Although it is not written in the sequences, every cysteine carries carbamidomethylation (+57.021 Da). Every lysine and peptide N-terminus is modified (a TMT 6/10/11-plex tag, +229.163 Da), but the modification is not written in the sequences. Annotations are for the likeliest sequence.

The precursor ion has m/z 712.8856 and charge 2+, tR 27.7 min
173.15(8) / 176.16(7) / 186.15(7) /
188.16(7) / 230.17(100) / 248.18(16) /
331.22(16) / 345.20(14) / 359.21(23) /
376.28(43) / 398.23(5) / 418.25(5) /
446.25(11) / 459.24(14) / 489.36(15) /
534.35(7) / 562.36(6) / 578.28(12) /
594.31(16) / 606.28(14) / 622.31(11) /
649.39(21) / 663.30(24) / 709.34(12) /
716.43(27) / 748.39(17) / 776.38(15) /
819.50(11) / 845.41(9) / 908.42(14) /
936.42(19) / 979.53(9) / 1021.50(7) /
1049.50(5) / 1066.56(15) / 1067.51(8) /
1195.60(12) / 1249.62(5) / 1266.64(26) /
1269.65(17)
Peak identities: 230.17: cleaved tag, 331.22: a1+, 359.21: b1+, 376.28: y1+, 418.25: a2+, 446.25: b2+, 489.36: y2+, 578.28: a3+, 606.28: b3+, 649.39: y3+, 663.30: b4+, 748.39: a5+, 776.38: b5+, 819.50: y5+, 908.42: a6+, 936.42: b6+, 979.53: y6+, 1021.50: a7+, 1049.50: b7+, 1066.56: y7+
Hits:
1. ESCGLCLK (0.99)
Molecular formula: C54[13C]8H107N13[15N]2O18S2 | Cleavages seen: 7 of 7 | Order not shown by the fragments: none

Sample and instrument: The origin of the sample is Rattus norvegicus. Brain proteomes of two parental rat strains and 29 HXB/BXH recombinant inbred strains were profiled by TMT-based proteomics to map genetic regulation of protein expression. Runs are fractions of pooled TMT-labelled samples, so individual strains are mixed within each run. Enzymatic digestion was performed using trypsin. Instrument = Orbitrap Fusion; fragmentation = HCD.